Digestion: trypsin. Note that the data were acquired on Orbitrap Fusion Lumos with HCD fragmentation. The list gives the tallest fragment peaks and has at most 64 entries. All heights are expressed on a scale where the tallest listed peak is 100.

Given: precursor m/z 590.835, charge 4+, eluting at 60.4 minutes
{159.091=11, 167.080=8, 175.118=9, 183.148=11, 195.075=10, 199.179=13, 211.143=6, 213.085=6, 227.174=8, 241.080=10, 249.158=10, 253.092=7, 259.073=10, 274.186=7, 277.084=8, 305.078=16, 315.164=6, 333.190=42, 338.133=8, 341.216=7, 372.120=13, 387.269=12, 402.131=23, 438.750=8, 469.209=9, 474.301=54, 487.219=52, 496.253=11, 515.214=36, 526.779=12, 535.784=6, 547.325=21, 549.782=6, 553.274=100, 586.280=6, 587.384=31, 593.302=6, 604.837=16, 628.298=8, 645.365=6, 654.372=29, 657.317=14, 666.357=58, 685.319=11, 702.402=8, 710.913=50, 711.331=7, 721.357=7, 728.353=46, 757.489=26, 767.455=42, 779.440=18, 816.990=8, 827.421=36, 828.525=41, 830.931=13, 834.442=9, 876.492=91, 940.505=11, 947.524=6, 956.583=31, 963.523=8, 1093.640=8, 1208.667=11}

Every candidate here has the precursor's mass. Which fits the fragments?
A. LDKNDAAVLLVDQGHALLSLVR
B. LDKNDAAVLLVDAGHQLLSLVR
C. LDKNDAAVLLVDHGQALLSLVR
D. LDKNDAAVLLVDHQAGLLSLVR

Answer: D
In terms of matched b and y ions, the counts are 19 for A, 20 for B, 20 for C and 22 for D.

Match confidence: near certain, 99%
Fragment matches: 175.12: y(1)+; 199.18: internal-LL-CO; 227.17: internal-LL; 253.09: internal-DH; 274.19: y(2)+; 387.27: y(3)+; 474.30: y(4)+; 547.33: y(10)++; 586.28: b(5)+; 587.38: y(5)+; 604.84: y(11)++; 645.37: y(12)-H2O++; 654.37: y(12)++; 657.32: b(6)+; 702.40: y(13)-NH3++; 710.91: y(13)++; 711.33: b(7)-NH3+; 728.35: b(7)+; 757.49: y(7)+; 767.46: y(14)++; 816.99: y(15)++; 827.42: b(8)+; 828.53: y(8)+; 830.93: b(16)++; 940.51: b(9)+; 956.58: y(9)+; 1093.64: y(10)+; 1208.67: y(11)+